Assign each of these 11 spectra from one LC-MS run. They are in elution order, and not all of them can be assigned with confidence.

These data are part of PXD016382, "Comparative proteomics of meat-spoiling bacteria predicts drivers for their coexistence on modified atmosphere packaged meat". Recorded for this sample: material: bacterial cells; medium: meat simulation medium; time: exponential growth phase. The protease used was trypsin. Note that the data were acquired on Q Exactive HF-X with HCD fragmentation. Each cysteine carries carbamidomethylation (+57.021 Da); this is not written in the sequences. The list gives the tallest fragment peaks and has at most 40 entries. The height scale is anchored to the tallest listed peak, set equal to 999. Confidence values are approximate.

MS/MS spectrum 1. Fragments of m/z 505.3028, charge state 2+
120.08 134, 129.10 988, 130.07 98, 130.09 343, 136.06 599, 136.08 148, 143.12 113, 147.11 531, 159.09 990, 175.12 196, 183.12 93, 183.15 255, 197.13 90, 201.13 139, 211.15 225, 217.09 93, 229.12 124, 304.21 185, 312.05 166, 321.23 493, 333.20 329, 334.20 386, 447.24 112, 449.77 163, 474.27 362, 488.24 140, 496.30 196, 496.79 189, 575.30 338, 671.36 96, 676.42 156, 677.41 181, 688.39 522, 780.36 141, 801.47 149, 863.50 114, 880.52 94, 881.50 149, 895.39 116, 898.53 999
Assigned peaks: -
Rank 1: unassigned

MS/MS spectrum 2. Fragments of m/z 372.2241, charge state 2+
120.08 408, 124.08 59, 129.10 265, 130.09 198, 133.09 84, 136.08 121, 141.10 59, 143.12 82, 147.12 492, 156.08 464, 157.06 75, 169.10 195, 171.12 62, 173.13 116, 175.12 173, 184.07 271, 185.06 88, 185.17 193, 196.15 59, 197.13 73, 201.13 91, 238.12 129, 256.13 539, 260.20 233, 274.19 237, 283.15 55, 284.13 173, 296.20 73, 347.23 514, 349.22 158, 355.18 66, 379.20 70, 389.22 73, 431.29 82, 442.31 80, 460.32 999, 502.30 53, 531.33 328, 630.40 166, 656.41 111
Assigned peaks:
147.12 → y1
260.20 → y2
347.23 → y3
460.32 → y4
185.06 → b2
284.13 → b3
129.10 → y1-H2O
130.09 → y1-NH3
442.31 → y4-H2O
379.20 → b4-H2O
157.06 → a2
256.13 → a3
173.13 → int IS-CO
201.13 → int IS
Rank 1: D[Dehydrated]SVISIK
Confidence: 0.55
Could also be: DS[Dehydrated]VISIK, probability 0.35
Positional isomers that this scan does not fully resolve.

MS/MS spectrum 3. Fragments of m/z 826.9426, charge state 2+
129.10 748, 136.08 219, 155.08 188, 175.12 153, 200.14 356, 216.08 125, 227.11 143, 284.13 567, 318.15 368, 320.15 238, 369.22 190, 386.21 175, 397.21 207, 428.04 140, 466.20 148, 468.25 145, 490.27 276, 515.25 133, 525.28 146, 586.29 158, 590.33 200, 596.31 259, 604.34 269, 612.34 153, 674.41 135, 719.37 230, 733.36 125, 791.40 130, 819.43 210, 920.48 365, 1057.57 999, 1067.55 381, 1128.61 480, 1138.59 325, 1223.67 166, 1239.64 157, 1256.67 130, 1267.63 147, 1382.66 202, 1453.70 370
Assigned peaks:
604.34 → y5
719.37 → y6
1057.57 → y9
1128.61 → y10
1256.67 → y11
155.08 → b2
284.13 → b3
397.21 → b4
525.28 → b5
596.31 → b6
129.10 → y1-H2O
1239.64 → y11-NH3
369.22 → a4
468.25 → int PELQ
Rank 1: GPELQAPIQN[Deamidated]SEQLK
Confidence: 0.98

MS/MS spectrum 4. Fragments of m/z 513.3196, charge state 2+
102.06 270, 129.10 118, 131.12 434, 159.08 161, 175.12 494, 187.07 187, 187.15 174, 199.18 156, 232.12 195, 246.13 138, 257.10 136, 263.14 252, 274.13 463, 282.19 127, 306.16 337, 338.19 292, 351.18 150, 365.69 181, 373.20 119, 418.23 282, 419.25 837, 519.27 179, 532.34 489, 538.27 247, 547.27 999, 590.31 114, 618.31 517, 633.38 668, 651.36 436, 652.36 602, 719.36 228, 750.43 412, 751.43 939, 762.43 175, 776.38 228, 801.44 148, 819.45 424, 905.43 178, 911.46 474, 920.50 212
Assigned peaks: -
Rank 1: no reliable match

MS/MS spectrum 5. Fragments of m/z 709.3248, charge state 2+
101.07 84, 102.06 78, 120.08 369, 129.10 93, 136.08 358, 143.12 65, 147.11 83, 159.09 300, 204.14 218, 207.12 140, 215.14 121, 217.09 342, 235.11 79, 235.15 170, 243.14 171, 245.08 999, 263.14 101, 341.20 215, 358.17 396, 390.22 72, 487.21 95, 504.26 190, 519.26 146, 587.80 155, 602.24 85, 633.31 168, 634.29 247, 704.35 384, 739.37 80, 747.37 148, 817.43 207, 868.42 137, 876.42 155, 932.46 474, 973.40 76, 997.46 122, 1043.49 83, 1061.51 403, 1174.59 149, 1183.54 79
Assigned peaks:
147.11 → y1
204.14 → y2
739.37 → y7
868.42 → y8
997.46 → y9
1183.54 → y10
235.11 → b2
129.10 → y1-H2O
207.12 → a2
102.06 → E immonium
120.08 → F immonium
136.08 → Y immonium
159.09 → W immonium
Rank 1: YAWEEADTTFGK
Confidence: 0.90

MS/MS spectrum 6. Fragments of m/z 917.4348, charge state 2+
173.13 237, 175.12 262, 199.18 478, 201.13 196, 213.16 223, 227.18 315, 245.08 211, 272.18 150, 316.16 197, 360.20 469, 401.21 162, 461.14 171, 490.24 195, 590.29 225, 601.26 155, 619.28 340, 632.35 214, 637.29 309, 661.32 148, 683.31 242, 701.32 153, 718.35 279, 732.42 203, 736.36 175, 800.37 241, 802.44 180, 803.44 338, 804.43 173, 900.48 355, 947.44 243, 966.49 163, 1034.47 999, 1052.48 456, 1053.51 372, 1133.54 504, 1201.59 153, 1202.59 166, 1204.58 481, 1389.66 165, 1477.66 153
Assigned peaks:
175.12 → y1
360.20 → y3
800.37 → y7
947.44 → y8
1034.47 → y9
1133.54 → y10
1204.58 → y11
1389.66 → y13
201.13 → b2
316.16 → b3
701.32 → b7
683.31 → b7-H2O
173.13 → a2
245.08 → int DE
Rank 1: SLDEGQAVSFDVED[Dehydrated]GQR
Confidence: 0.35
Could also be: SLDEGQAVSFD[Dehydrated]VEDGQR, probability 0.35; SLDEGQAVSFDVE[Dehydrated]DGQR, probability 0.15
Positional isomers that this scan does not fully resolve.

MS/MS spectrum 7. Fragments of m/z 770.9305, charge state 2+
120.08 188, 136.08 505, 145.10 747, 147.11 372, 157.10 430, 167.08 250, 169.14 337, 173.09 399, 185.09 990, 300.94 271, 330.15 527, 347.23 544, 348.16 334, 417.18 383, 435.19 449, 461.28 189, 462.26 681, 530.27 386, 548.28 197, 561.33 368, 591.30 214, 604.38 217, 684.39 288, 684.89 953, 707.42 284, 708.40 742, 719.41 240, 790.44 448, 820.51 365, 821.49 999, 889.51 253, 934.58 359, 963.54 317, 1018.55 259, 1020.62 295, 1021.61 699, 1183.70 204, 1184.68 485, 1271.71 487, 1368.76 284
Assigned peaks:
147.11 → y1
347.23 → y3
462.26 → y4
561.33 → y5
708.40 → y6
821.49 → y7
934.58 → y8
1021.61 → y9
1184.68 → y10
1271.71 → y11
1368.76 → y12
684.89 → y12++
173.09 → b2
145.10 → a2
157.10 → int PS-CO
167.08 → int PS-H2O
185.09 → int PS
330.15 → int PSY-H2O
348.16 → int PSY
435.19 → int PSYS
548.28 → int PSYSI
120.08 → F immonium
136.08 → Y immonium
Rank 1: TAPSYSILFVN[Deamidated]SIK
Confidence: 0.98

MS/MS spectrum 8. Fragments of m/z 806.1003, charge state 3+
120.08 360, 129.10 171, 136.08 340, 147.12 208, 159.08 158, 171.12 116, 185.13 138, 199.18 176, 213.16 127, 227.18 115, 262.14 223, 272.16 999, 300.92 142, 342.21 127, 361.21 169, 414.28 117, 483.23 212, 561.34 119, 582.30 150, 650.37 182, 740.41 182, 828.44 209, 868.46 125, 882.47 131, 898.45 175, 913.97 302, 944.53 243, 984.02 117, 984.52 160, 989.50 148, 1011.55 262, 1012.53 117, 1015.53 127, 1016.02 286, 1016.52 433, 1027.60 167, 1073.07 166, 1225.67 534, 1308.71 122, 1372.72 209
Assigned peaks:
147.12 → y1
262.14 → y2
361.21 → y3
740.41 → y6
868.46 → y7
1015.53 → y8
1225.67 → y10
1372.72 → y11
828.44 → y14++
913.97 → y17++
1016.02 → y19++
159.08 → b2
272.16 → b3
129.10 → y1-H2O
1308.71 → y11-CH4SO
984.02 → y19-CH4SO++
898.45 → b18-NH3++
171.12 → int GI
199.18 → int IL-CO
213.16 → int IV
227.18 → int IL
342.21 → int EIV
120.08 → F immonium
984.52 → y19-CH4SO++ M+1
1016.52 → y19++ M+1
Rank 1: TGILGFGGGPSVM[Oxidation]PLFQHEIVDK isolated at M+1
Confidence: 0.99

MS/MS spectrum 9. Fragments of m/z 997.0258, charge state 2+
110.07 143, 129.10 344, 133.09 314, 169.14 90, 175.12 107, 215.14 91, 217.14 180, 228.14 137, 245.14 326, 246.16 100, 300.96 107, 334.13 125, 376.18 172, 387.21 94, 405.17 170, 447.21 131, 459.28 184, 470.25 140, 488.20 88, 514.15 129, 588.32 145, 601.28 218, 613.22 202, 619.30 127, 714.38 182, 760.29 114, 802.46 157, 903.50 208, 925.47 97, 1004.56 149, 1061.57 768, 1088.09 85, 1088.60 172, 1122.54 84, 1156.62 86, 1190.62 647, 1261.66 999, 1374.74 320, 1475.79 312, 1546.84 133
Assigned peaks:
175.12 → y1
246.16 → y2
459.28 → y4
588.32 → y5
802.46 → y7
903.50 → y8
1004.56 → y9
1061.57 → y10
1190.62 → y11
1261.66 → y12
1374.74 → y13
1475.79 → y14
1546.84 → y15
245.14 → b2
376.18 → b3
447.21 → b4
619.30 → b6
714.38 → b7-H2O
217.14 → a2
215.14 → int TL
334.13 → int MMA
405.17 → int MMAA
Rank 1: IMMAATLAEGTTTLENVAR
Confidence: 0.99

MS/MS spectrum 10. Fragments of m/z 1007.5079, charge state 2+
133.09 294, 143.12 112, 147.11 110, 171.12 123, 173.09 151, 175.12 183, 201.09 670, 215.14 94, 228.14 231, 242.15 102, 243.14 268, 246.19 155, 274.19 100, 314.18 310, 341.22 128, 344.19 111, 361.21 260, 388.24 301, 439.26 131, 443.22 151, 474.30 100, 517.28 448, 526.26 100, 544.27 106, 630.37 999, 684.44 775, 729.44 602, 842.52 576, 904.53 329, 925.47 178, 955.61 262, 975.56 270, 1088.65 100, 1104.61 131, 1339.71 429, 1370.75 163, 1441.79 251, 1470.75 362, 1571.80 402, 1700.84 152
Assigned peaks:
175.12 → y1
274.19 → y2
388.24 → y3
517.28 → y4
630.37 → y5
729.44 → y6
842.52 → y7
955.61 → y8
1339.71 → y12
1470.75 → y13
1571.80 → y14
1700.84 → y15
201.09 → b2
314.18 → b3
443.22 → b4
544.27 → b5
526.26 → b5-H2O
173.09 → a2
215.14 → int EI-CO
243.14 → int EI
344.19 → int IET
Rank 1: AEIETMN[Ammonia-loss]DGDILVLENVR
Confidence: 0.70

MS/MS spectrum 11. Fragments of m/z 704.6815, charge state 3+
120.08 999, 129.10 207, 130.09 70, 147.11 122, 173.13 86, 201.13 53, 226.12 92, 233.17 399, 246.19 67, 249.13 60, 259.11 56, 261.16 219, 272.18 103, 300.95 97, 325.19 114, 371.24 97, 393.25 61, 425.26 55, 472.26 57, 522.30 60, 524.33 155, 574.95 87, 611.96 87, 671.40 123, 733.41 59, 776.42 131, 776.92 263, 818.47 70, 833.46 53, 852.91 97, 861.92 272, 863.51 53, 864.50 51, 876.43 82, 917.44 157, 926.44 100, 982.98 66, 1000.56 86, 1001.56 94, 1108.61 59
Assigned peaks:
272.18 → y2
371.24 → y3
876.43 → y8
861.92 → y16++
574.95 → y16+++
926.44 → y17++
982.98 → y18++
261.16 → b2
852.91 → y16-H2O++
917.44 → y17-H2O++
233.17 → a2
120.08 → F immonium
Rank 1: FLEPIDVVVADGFGEDVPR with a calcium ion in place of two protons (+37.947 Da); the site is not settled
Confidence: 0.40